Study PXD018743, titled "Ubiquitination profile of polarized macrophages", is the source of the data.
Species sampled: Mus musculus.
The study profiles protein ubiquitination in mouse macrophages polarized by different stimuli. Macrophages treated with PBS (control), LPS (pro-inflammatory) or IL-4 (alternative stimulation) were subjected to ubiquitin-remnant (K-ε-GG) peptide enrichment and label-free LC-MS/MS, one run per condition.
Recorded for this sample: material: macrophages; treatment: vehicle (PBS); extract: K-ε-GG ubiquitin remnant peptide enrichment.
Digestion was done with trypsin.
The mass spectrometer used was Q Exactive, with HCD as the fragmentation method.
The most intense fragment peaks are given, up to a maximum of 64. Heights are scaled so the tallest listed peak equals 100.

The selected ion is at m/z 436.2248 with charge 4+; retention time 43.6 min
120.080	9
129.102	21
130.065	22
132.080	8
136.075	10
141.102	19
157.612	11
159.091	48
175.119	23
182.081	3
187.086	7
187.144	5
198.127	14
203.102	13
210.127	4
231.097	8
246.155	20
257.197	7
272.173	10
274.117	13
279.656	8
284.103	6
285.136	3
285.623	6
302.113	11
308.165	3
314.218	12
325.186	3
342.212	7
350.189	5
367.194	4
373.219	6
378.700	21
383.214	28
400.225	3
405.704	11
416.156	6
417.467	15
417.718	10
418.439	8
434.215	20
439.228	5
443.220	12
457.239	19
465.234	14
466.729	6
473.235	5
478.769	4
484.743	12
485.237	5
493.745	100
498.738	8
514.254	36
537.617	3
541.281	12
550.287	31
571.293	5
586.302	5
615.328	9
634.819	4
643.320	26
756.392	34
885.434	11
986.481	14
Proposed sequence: K(+114.04)VDWLTEK(+114.04)MHAR, more likely than not, 65%
Neutral mass: 1740.870 Da
Labelled peaks: 159.091 is Imm-W, 175.119 is y1, 203.102 is int. TE-CO, 231.097 is int. TE, 246.155 is y2, 274.117 is int. DW-CO, 302.113 is int. DW, 314.218 is a2, 325.186 is b2-NH3, 342.212 is b2, 367.194 is y8^3, 378.700 is b5^2, 383.214 is y3, 434.215 is y6-H2O^2, 439.228 is b3-H2O, 443.220 is y6^2, 457.239 is b3, 473.235 is int. TEK(+114.04), 484.743 is b7-H2O^2, 485.237 is b7-NH3^2, 493.745 is b7^2, 514.254 is y4, 541.281 is y8-H2O^2, 550.287 is y8^2, 634.819 is y9-NH3^2, 643.320 is b4, 756.392 is b5, 885.434 is y6, 986.481 is b7